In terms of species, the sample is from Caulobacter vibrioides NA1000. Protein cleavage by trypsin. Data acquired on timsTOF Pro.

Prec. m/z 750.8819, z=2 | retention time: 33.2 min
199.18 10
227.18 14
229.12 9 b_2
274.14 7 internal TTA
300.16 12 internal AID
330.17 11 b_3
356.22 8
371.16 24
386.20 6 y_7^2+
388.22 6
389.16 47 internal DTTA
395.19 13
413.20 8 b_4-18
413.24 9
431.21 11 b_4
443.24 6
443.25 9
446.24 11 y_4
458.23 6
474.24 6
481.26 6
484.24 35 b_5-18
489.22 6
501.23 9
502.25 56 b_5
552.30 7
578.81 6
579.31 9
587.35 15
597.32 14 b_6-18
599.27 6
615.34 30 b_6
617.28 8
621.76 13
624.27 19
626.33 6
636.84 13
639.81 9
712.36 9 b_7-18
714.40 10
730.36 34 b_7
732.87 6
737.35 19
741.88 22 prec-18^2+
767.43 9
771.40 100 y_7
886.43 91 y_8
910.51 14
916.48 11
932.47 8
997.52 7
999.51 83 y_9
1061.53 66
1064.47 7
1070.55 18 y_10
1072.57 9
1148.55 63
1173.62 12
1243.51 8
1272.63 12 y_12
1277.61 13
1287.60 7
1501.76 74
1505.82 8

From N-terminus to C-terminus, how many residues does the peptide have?
Residues: 14.

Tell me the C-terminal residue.
Arginine (R)

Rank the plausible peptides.
IDTTAIDPVEAAER
Certainty: 0.99

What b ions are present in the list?
b2, b3, b4, b5, b6 and b7.

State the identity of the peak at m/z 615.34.
Identity of m/z 615.34: b_6 - the first 6 residues (IDTTAI), charge 1+.

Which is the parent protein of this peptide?
Multifunctional fusion protein (cysC, A0A0H3C9Q7), residues 608 to 621.

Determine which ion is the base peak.
The peak at m/z 771.40 is y_7: the last 7 residues (PVEAAER), charge 1+.